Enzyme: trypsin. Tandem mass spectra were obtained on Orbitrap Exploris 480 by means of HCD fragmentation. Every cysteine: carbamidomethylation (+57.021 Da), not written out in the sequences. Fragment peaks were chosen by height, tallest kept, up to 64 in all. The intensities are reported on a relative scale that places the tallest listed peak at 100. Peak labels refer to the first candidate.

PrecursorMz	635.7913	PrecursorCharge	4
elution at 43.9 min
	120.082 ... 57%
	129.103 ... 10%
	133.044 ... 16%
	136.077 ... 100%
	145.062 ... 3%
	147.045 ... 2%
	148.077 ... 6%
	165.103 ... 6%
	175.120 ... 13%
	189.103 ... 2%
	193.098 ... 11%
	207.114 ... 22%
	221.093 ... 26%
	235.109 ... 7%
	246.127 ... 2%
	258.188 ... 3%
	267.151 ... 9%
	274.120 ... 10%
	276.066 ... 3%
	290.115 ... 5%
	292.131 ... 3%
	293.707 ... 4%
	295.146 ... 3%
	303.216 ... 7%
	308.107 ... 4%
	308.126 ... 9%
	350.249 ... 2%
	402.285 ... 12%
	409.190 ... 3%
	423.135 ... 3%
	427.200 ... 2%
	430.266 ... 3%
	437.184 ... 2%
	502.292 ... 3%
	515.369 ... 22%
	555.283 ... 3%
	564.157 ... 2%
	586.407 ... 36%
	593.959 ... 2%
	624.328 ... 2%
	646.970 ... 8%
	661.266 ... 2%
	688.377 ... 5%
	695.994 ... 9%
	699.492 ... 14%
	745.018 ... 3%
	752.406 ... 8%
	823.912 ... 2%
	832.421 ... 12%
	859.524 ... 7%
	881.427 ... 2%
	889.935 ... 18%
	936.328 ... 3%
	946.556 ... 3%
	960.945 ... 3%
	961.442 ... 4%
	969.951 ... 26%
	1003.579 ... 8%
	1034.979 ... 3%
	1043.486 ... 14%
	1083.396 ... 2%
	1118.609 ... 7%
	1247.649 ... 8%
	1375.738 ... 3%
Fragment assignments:
136.077,Imm-Y
120.082,Imm-F
586.407,y5
221.093,b2
969.951,y17(2+)
207.114,int SF-CO
515.369,y4
889.935,y16(2+)
133.044,Imm-C(cam)
1043.486,y18(2+)
699.492,y6
175.120,y1
402.285,y3
832.421,y15(2+)
193.098,a2
274.120,int GSF-H2O
308.126,b3
695.994,y18(3+)
267.151,int FF-CO
1003.579,y9
646.970,y17(3+)
1247.649,y11
752.406,y14(2+)
303.216,y2
1118.609,y10
235.109,int SF
859.524,y7
290.115,b3-H2O
688.377,y12(2+)
961.442,y17-NH3(2+)
293.707,y5(2+)
308.107,int FC
276.066,int CD
430.266,y7(2+)
292.131,int GSF
960.945,y17-H2O(2+)
258.188,y4(2+)
423.135,int FCD
502.292,y9(2+)
1375.738,y12
145.062,int GS
295.146,int FF
745.018,y19(3+)
1034.979,y18-NH3(2+)
946.556,y8
555.283,y15(3+)
350.249,y6(2+)
823.912,y15-NH3(2+)
624.328,y11(2+)
881.427,y16-NH3(2+)
437.184,b4-H2O
Potential peptides:
  YGSFFCDCGAKEDGSCLALVKR: 99%
PTMs: only the fixed ones | Formula: C108H166N30O35S3 | Matched intensity: 93% | Backbone bonds with an ion: 19 of 21 | Measured neutral mass: 2539.136 Da